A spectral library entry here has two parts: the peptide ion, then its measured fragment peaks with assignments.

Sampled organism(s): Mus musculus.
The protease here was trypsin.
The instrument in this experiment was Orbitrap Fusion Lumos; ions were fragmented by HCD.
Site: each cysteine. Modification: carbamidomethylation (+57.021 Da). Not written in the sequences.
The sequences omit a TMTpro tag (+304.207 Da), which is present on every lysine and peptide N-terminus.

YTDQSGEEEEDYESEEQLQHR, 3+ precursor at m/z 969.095
102.055(8) (E immonium);
103.894(3);
105.273(3);
108.396(3);
111.843(3);
119.886(3);
136.076(18) (Y immonium);
142.842(4);
146.192(4);
149.935(4);
153.219(4);
158.964(12);
175.119(19) (y1);
177.485(6);
178.261(100);
210.025(7);
241.082(7);
305.216(6) (whole tag);
312.177(7) (y2);
440.236(11) (y3);
468.279(18) (b1);
553.321(6) (y4);
569.328(10) (b2);
664.349(9) (y5-NH3);
681.378(12) (y5);
684.352(25) (b3);
731.910(6);
810.425(11) (y6);
812.408(25) (b4);
899.440(17) (b5);
939.464(8) (y7);
1026.495(37) (y8);
1061.755(7);
1085.508(17) (b7);
1155.539(20) (y9);
1318.606(8) (y10);
1334.636(6);
1433.625(7) (y11)
Chance of being right: 99%

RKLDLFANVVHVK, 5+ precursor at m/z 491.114
110.071(81) (H immonium);
120.081(8) (F immonium);
136.076(8);
178.264(4);
209.140(13) (VH-CO internal);
230.171(10);
237.135(12) (VH internal);
305.215(10) (whole tag);
323.225(4);
344.228(16) (y3²⁺);
374.582(22) (b4³⁺);
388.288(5);
438.800(5) (b2-NH3²⁺);
451.321(72) (y1);
461.300(6) (b6³⁺);
461.634(8) (b6³⁺ isotope);
475.323(4);
475.981(5);
477.320(4);
483.307(5);
483.810(6);
484.978(11) (b7³⁺);
485.313(19);
513.661(7);
513.995(11);
522.993(58) (b8³⁺);
523.327(100) (b8³⁺ isotope);
546.685(6);
547.018(13);
550.389(49) (y2);
552.856(7) (b4-NH3²⁺);
556.016(11) (b9³⁺);
556.350(23);
561.369(11) (b4²⁺);
588.405(10);
589.370(5);
609.394(6) (b5-NH3²⁺);
687.449(24) (y3);
691.446(6) (b6²⁺);
691.948(8) (b6²⁺ isotope);
701.489(5);
704.418(6);
705.422(10);
705.925(12);
706.427(16);
720.924(3);
726.965(10) (b7²⁺);
727.466(14) (b7²⁺ isotope);
741.963(3);
742.465(4);
755.460(6);
755.960(7);
769.991(4);
770.490(7);
775.976(4);
783.986(54) (b8²⁺);
784.487(100) (b8²⁺ isotope);
805.998(4);
819.523(4);
820.024(9);
833.522(8) (b9²⁺);
834.021(17);
883.555(4);
1412.847(3)
Chance of being right: 99%

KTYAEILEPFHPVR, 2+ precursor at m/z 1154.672
105.914(4);
109.829(5);
110.071(6) (H immonium);
113.433(4);
114.706(5);
121.465(5);
122.815(5);
124.156(5);
147.529(7);
156.719(7);
161.678(6);
175.119(22) (y1);
178.255(56);
178.265(73);
181.117(7);
182.857(6);
184.051(8);
198.182(7);
202.241(6);
203.139(8);
230.170(19);
290.221(7);
305.215(9) (whole tag);
306.429(6);
341.176(14);
354.216(9) (y3-NH3);
363.158(37);
371.242(20) (y3);
388.290(9);
535.527(9);
737.518(26) (b1);
752.422(100) (y6);
778.964(18) (b8²⁺);
842.513(8);
883.139(8);
1039.848(8);
1107.635(9) (y9);
1145.667(12) (parent-H2O²⁺);
1201.708(12) (b5);
1236.673(9) (y10);
1314.775(13);
1427.876(12) (b7);
1470.777(19) (y12);
1571.832(9) (y13)
Chance of being right: 99%

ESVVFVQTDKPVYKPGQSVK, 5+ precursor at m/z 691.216
101.071(3) (Q immonium);
120.081(56) (F immonium);
169.134(5) (PV-CO internal);
178.258(4);
197.129(4) (PV internal);
219.149(10) (VF-CO internal);
228.134(6) (VQ internal);
230.171(13);
247.144(5) (VF internal);
283.141(4) (PGQ internal);
305.215(28) (whole tag);
323.225(4);
360.217(7);
380.219(4);
388.289(36);
433.752(6);
434.257(10) (b1);
451.321(28) (y1);
460.280(6) (y6²⁺);
461.305(6);
503.279(6) (b2-H2O);
521.290(24) (b2);
548.336(7) (DK internal);
550.389(8) (y2);
565.364(3);
576.333(3);
592.364(12) (a3);
596.374(7) (YK internal);
602.349(7) (b3-H2O);
612.903(4);
619.356(4);
620.359(72) (b3);
637.423(12) (y3);
649.386(13) (TDK internal);
676.433(8) (y7²⁺);
715.120(10) (y11³⁺);
718.425(8);
719.427(100) (b4);
720.942(5);
723.437(4);
753.462(8) (y12³⁺);
757.964(11) (y8²⁺);
759.423(3);
760.417(5);
776.452(3);
777.445(7) (QTDK internal);
784.969(3);
787.145(11) (y13³⁺);
792.496(13) (KPVY internal);
807.501(3) (y9²⁺);
822.504(6) (y5);
823.824(4);
829.832(9) (y14³⁺);
838.507(4);
845.506(4);
855.522(3);
856.026(31) (y10²⁺);
862.857(3) (y15³⁺);
865.493(3);
866.496(52) (b5);
871.505(7) (b10²⁺);
919.555(45) (y6);
965.565(12) (b6);
1554.919(3)
Chance of being right: 99%

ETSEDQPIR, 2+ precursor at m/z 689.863
103.021(3);
122.189(3);
123.839(4);
145.333(4);
158.288(5);
161.587(5);
175.119(26) (y1);
178.053(25);
178.255(23);
178.265(40);
210.026(58);
212.021(10);
230.171(14);
245.908(5);
247.241(5);
257.053(5);
261.912(5);
286.007(6);
305.215(7) (whole tag);
324.257(5);
368.229(21) (y3-NH3);
385.257(11) (y3);
398.282(6);
451.320(9);
495.305(27) (y4-H2O);
496.289(17) (y4-NH3);
504.294(19);
513.315(100) (y4);
622.339(8) (b3);
628.345(11) (y5);
650.422(10);
684.383(6);
751.383(8) (b4);
864.010(6);
866.407(57) (b5);
945.466(19) (y8);
994.464(16) (b6);
1023.058(6);
1149.549(10);
1203.566(8);
1206.583(6);
1218.580(60);
1221.598(44);
1224.601(49);
1261.720(6);
1267.590(6);
1294.936(7)
Chance of being right: 99%

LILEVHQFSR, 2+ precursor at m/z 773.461
110.072(100) (H immonium);
120.081(7) (F immonium);
175.119(17) (y1);
178.255(14);
178.265(15);
183.150(9);
207.124(39);
230.171(29);
232.177(9);
235.119(22);
252.110(11);
266.125(12);
305.215(30) (whole tag);
323.226(12);
351.179(8);
388.289(10);
390.304(20) (a1);
406.263(7);
418.299(60) (b1);
419.787(22);
448.231(16);
451.320(11);
505.323(10) (b6²⁺);
513.836(7);
531.383(25) (b2);
541.848(17);
569.354(17) (b7²⁺);
577.366(26);
598.001(8);
607.331(18);
626.012(10);
626.340(11);
629.336(8);
635.010(18);
635.343(9);
641.013(13);
641.349(12);
644.468(11) (b3);
657.314(11) (y5-NH3);
670.406(10);
672.704(11);
673.037(9);
674.340(14) (y5);
678.709(11);
727.730(13);
728.067(9);
756.438(16);
764.452(8) (parent-H2O²⁺);
764.941(13) (parent-NH3²⁺);
811.430(10);
841.964(24);
872.581(26) (b5);
902.451(18) (y7);
1015.533(36) (y8);
1128.619(51) (y9);
1241.698(7);
1316.752(18);
1368.748(11);
1370.771(10);
1371.764(11);
1373.765(14);
1385.776(83);
1388.784(86);
1391.794(82)
Chance of being right: 99%